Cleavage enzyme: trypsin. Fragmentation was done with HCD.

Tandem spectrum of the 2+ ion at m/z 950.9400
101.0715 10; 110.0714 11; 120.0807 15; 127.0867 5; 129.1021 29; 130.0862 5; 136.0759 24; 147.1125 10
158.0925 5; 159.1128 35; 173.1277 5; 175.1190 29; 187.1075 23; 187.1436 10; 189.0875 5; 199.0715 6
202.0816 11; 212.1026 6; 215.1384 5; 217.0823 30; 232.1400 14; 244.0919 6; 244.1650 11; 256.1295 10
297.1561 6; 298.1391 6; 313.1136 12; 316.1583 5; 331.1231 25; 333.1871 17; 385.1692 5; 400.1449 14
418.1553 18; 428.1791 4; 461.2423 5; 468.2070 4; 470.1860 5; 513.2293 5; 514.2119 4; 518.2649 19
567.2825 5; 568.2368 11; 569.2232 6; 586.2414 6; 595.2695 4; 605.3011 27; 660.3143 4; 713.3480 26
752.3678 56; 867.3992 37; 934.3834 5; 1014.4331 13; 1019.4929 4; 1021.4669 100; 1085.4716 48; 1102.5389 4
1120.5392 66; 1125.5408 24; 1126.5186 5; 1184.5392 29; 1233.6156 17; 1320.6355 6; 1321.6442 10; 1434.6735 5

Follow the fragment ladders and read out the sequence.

From precursor m/z 950.9400 and charge 2+, the neutral mass comes to 1899.865 Da.

From a start of water plus a proton (19.018), the y ions read from the C-terminal end:
y1 175.1190: +156.1012 = R
y2 232.1400: +57.0210 = G
y3 333.1871: +101.0471 = T
y4 461.2423: +128.0552 = Q
y5 518.2649: +57.0226 = G
y6 605.3011: +87.0362 = S
y7 752.3678: +147.0667 = F
y8 867.3992: +115.0314 = D
y9 1014.4331: +147.0339 = M(+15.99)
y10 1085.4716: +71.0385 = A
y11 1184.5392: +99.0676 = V
Subtract the last y ion from the whole peptide (MH+): 716.33 = an unassigned stretch

Reading, N- to C-terminus: [716.33]VAM(ox)DFSGQTGR (unresolved stretches are given as masses).

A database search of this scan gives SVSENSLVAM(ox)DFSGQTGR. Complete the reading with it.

716.33 Da is SVSENSL, whose residues add up to 716.334.
Its calculated mass is 1899.863 Da, and the precursor gives 1899.865.

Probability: 99%
Ions assigned: 175.1190 = y1, 232.1400 = y2, 333.1871 = y3, 461.2423 = y4, 518.2649 = y5, 605.3011 = y6, 752.3678 = y7, 867.3992 = y8, 1014.4331 = y9, 1085.4716 = y10, 1184.5392 = y11, 187.1075 = b2, 158.0925 = y1-NH3, 316.1583 = y3-NH3, 1021.4669 = y10-CH4SO, 1120.5392 = y11-CH4SO, 1233.6156 = y12-CH4SO, 256.1295 = b3-H2O, 385.1692 = b4-H2O, 586.2414 = b6-H2O, 159.1128 = a2, 313.1136 = internal SEN-H2O, 331.1231 = internal SEN, 418.1553 = internal SENS, 101.0715 = imm Q, 120.0807 = imm F